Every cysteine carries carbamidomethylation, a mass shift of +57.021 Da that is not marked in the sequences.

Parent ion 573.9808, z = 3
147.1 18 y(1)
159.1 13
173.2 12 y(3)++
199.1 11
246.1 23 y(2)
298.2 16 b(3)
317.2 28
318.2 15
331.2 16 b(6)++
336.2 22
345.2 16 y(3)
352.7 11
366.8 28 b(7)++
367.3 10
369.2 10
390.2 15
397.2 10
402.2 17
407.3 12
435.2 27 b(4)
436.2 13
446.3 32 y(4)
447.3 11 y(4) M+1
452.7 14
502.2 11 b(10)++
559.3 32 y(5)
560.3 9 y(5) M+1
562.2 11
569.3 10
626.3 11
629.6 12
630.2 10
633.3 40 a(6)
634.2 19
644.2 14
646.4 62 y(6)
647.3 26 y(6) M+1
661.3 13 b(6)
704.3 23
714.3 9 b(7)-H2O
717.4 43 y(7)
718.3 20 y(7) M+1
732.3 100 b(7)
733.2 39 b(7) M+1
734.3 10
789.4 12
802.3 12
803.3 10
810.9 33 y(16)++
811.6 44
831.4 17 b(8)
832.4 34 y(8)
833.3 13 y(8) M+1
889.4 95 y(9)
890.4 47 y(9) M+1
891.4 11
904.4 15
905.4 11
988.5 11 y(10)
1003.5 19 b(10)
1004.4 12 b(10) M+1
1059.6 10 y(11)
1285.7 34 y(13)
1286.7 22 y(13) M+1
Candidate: VPTHPEAVGDASLTVVK
Confidence in the match: high
Not ruled out: none in contention
Modified residues: none; Formula: C76H126N20O25; Calculated mass: 1718.9203 Da; Matched intensity: 69%; Bonds covered: 14 of 16; Protein: Versican core protein (VCAN, P13611); Residues: 103-119; Species: Homo sapiens; Order not shown by the fragments: P2-T3, P5-E6

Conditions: This sample is of Homo sapiens origin. Experimental condition: material: post-mortem brain tissue. The peptides come from proteins digested with trypsin. The spectra come from Orbitrap Fusion Lumos, and fragmentation was by HCD. The fragment scans are low resolution (about ±0.5 m/z).